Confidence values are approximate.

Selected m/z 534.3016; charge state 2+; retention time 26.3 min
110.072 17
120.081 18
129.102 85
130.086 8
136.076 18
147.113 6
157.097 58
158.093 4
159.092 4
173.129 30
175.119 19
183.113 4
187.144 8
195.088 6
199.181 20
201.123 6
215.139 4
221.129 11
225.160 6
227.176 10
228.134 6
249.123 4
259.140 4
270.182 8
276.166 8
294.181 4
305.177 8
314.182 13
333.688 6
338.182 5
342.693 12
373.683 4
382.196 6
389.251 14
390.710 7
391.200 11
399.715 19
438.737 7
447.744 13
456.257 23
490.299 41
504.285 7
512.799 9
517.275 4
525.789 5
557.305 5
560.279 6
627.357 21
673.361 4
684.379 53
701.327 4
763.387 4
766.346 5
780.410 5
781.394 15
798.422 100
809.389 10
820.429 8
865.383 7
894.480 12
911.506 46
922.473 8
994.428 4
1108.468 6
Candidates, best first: {"(carb)-ILNGHTLTR": 0.90}
Modifications: carbamylation on the N-terminus | Theoretical neutral mass: 1066.5883 Da | Precursor error: +0.3 ppm | Explained intensity: 72% | Source protein: Mitochondrial proton/calcium exchanger protein (Letm1, Q9Z2I0) | Protein's organism: Mus musculus | Measured neutral mass: 1066.589 Da
Assignments: immonium H at 110.072; a1 at 129.102; b1 at 157.097; y1-17 at 158.093; y1 at 175.119; internal TL-28 at 187.144; internal GH at 195.088; internal TL at 215.139; internal LN at 228.134; y2-17 at 259.140; b2 at 270.182; y2 at 276.166; y5-18^2 at 305.177; y5^2 at 314.182; y6-18^2 at 333.688; y6^2 at 342.693; y3 at 389.251; y7-18^2 at 390.710; y7-17^2 at 391.200; y7^2 at 399.715; b8-17^2 at 438.737; y8-17^2 at 447.744; y8^2 at 456.257; y4 at 490.299; p-17^2 at 525.789; y5 at 627.357; y6 at 684.379; y7-18 at 780.410; y7-17 at 781.394; y7 at 798.422; y8-17 at 894.480; y8 at 911.506

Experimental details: Sample source (organism): Mus musculus. The sample: strain: NIH3T3; material: cell lysate; extract: biotinylated 20(S)-hydroxycholesterol probe pulldown. Proteins were proteolysed with trypsin. The method of fragmentation was HCD.